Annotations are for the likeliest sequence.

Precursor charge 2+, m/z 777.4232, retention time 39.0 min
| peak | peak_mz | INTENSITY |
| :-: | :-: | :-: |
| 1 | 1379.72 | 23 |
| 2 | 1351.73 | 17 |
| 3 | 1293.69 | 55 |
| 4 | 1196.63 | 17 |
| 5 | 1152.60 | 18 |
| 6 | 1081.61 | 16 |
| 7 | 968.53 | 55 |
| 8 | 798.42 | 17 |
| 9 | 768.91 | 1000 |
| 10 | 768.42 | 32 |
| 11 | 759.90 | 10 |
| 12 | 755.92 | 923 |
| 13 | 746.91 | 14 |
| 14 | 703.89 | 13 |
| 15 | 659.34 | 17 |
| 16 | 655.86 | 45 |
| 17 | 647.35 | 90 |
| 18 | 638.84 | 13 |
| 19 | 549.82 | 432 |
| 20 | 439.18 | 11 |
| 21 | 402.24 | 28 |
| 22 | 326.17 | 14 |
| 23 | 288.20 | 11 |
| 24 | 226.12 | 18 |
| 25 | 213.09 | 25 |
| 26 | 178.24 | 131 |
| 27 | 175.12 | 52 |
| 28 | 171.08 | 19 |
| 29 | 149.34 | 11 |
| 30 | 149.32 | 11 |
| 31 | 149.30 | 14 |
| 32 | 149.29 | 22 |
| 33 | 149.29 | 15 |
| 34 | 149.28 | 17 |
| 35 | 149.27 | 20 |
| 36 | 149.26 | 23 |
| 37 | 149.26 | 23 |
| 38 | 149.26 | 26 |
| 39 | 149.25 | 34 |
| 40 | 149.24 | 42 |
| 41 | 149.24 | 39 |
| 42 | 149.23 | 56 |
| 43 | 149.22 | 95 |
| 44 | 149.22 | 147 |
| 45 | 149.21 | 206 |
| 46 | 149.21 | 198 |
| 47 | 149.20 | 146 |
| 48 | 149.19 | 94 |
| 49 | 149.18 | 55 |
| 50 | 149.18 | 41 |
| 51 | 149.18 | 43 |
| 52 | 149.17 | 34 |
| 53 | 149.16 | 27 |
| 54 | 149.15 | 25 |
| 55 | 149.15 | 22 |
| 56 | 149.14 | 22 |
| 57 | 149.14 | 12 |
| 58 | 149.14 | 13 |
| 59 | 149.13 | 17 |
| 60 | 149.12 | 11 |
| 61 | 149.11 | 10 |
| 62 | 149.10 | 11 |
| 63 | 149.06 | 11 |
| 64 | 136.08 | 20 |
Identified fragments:
y1 +R 175.12
y2 +I 288.20
y3 +N 402.24
y5 +QE 659.34
y9++ 549.82
y11++ +PD 655.86
b10 1152.60
b12 +NI 1379.72
y6-NH3 798.42
y8-NH3 968.53
y9-NH3 1081.61
y10-NH3 1196.63
y11-NH3 1293.69
y11-NH3++ 647.35
y12-NH3++ 703.89
b2-H2O 226.12
a12 1351.73
precursor-H2O++ 768.42
precursor-NH3++ 768.91
internal-PD 213.09
internal-LPD 326.17
Matches:
#1 (carb)-SLPDLGLRQENIR	85%
#2 something else	15%
Modified residues: carbamylation on the N-terminus
Elemental formula: C65H112N22O22
Monoisotopic mass: 1552.8322 Da
Mass error: -0.2 ppm
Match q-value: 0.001
Protein: Pyruvate carboxylase, mitochondrial (PC, P11498)
Position in protein: 356-368
Neutral mass: 1552.832 Da

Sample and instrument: In terms of species, the sample is from Homo sapiens. Conditions of this sample: material: post mortem brain cortex. Proteolysis: trypsin. For these measurements the instrument was Orbitrap Fusion Lumos and fragmentation was done by HCD.